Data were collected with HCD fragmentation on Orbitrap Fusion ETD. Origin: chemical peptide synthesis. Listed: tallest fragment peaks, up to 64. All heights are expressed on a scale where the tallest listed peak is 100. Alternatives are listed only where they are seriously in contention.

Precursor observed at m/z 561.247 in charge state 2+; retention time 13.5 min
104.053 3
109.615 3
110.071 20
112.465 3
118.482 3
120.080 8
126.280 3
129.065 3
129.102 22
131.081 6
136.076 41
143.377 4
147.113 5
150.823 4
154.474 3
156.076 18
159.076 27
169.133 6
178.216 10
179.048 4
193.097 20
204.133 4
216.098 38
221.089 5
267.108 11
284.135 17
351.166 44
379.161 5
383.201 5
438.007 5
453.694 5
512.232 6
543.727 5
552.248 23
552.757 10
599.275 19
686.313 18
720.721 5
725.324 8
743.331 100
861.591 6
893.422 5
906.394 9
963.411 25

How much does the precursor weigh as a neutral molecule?
1120.479 Da. Working: subtract the proton mass 1.00728 from the m/z, then multiply by 2.

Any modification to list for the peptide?
No, none.

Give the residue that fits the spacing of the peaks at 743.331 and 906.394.
The gap comes to 163.063. The residue that fits is tyrosine (Y), residue mass 163.063.

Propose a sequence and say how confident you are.
TGGYGSHSEVQ
Confidence in the match: firm

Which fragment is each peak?
110.071 imm(H), 129.065 y1-H2O, 131.081 a2, 136.076 imm(Y), 159.076 b2, 193.097 int GY-CO, 216.098 b3, 221.089 int GY, 351.166 a4, 379.161 b4, 599.275 y5, 686.313 y6, 725.324 y7-H2O, 743.331 y7, 906.394 y8, 963.411 y9